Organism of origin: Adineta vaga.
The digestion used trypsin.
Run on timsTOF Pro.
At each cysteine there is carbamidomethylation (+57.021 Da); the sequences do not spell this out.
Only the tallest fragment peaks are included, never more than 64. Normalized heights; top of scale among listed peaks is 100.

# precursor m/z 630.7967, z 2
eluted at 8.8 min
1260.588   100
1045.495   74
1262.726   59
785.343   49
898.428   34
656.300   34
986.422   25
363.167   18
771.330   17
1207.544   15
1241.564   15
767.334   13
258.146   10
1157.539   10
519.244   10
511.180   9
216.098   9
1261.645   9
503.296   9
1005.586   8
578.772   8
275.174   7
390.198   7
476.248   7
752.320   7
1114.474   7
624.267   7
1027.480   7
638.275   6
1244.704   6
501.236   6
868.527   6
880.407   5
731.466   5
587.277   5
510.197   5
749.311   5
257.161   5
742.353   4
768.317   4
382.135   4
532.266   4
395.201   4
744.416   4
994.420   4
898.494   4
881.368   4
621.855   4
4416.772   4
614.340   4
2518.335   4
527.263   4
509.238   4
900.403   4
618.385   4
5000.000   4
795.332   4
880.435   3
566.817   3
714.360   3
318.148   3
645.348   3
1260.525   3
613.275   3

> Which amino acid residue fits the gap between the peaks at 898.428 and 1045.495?
Taking the difference yields 147.067, in agreement with phenylalanine (F), residue mass 147.068.

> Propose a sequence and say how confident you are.
SQFIEHEDQK
Conf.: almost certain, 99%
Could also be: none

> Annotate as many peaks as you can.
ion	m/z
b2	216.10
y2-H2O	257.16
y2-NH3	258.15
y2	275.17
b3	363.17
int. HED	382.14
y3	390.20
b4	476.25
y4-H2O	501.24
int. IEHE	509.24
int. HEDQ	510.20
int. EHED	511.18
y4	519.24
int. FIEH	527.26
y9-NH3^2	578.77
y9^2	587.28
y5	656.30
a6	714.36
b6	742.35
y6-H2O	767.33
y6-NH3	768.32
y6	785.34
y7	898.43
b8	986.42
y8-H2O	1027.48
y8	1045.50
b9	1114.47
parent	1260.59

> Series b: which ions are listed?
b2, b3, b4, b6, b8 and b9.

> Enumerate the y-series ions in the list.
y2, y3, y4, y5, y6, y7, y8 and y9.